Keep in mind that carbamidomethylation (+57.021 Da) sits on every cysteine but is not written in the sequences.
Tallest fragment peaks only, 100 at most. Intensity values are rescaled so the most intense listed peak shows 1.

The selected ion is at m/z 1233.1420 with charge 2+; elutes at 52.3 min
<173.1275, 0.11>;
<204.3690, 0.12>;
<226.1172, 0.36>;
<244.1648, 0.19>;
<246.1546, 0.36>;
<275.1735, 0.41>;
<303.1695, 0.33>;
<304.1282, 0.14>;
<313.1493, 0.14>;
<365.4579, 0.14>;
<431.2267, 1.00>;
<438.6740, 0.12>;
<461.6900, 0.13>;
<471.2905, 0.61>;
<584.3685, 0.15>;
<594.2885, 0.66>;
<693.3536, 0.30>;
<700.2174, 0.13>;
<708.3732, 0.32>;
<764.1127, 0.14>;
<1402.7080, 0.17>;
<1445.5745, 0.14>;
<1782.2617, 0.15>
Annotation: 275.1735 is a2, 303.1695 is b2, 313.1493 is internal PNT, 431.2267 is b3, 471.2905 is y4, 584.3685 is y5, 594.2885 is b4, 693.3536 is b5, 1402.7080 is y12
Sequence: (+26.02)-YLQYVVTGLPNTDEVYLPLNK [possible]

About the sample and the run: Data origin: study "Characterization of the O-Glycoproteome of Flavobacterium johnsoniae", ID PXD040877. Species of origin: Flavobacterium johnsoniae UW101. Sample conditions: strain: UW101; material: soluble fraction; extract: SDS-PAGE gel bands, trypsin digest. Enzymatic digestion was performed using trypsin. The mass spectrometer used for acquisition was Orbitrap Fusion Lumos.